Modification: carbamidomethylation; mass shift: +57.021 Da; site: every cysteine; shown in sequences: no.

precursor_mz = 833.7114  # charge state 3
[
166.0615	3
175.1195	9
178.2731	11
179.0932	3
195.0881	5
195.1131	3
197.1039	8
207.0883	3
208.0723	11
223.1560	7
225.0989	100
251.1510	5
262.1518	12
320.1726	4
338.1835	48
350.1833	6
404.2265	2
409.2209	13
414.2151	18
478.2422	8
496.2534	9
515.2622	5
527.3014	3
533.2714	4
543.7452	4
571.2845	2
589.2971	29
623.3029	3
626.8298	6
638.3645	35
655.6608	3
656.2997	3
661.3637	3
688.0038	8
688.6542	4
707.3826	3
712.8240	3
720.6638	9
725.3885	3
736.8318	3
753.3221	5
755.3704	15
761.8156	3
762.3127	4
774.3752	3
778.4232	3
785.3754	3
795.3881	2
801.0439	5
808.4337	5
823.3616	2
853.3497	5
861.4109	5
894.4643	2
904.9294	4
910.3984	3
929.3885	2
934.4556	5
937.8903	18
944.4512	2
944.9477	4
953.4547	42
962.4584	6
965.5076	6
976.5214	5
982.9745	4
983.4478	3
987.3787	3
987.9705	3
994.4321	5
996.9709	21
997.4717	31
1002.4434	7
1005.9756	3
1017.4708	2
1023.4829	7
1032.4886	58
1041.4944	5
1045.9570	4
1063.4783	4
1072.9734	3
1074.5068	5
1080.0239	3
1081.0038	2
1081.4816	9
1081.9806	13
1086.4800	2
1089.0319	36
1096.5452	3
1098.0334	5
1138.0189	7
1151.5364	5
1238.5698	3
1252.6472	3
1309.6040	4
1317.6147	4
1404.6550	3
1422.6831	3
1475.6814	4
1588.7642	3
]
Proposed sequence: SHIASPSPCPDRMPLPS(ph)PTESR
Probability: 0.99
Modifications: phosphorylation on S17 | Formula: C101H164N31O37PS2 | Error: +1.6 ppm | Explained intensity: 64% | Bonds covered: 10 of 21 | Observed mass: 2498.112 Da | Order taken from the database: S1-H2, P6-S7, P8-M13, P14-L15, P16-S17, P18-E20
Peak assignments: 175.1195 = y1; 197.1039 = a2; 207.0883 = b2-H2O; 223.1560 = internal HI-CO; 225.0989 = b2; 251.1510 = internal HI; 262.1518 = y2; 320.1726 = b3-H2O; 338.1835 = b3; 409.2209 = b4; 478.2422 = b5-H2O; 496.2534 = b5; 571.2845 = y5-H2O; 589.2971 = y5; 626.8298 = y11-H3PO4^2; 755.3704 = y7-H3PO4; 853.3497 = y7; 861.4109 = y15-H3PO4^2; 904.9294 = y16-H3PO4^2; 910.3984 = y15^2; 953.4547 = y17-H3PO4^2; 965.5076 = y9-H3PO4; 996.9709 = y18-H3PO4^2; 997.4717 = y18-H3PO4^2 13C; 1002.4434 = y17^2; 1005.9756 = b19-H3PO4^2; 1032.4886 = y19-H3PO4^2; 1045.9570 = y18^2; 1063.4783 = y9; 1072.9734 = y19-NH3^2; 1081.4816 = y19^2; 1081.9806 = y19^2 13C; 1089.0319 = y20-H3PO4^2; 1096.5452 = y10-H3PO4; 1138.0189 = y20^2; 1252.6472 = y11-H3PO4

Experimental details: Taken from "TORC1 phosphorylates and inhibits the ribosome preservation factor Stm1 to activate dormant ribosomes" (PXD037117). Species in the dataset: Saccharomyces cerevisiae and Homo sapiens. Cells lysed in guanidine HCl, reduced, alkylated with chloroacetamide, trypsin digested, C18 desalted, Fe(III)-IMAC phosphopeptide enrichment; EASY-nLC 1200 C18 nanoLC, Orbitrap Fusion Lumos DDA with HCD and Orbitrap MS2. Conditions of this sample: extract: phosphopeptides (Fe(III)-IMAC enrichment). Instrument | Orbitrap Fusion Lumos.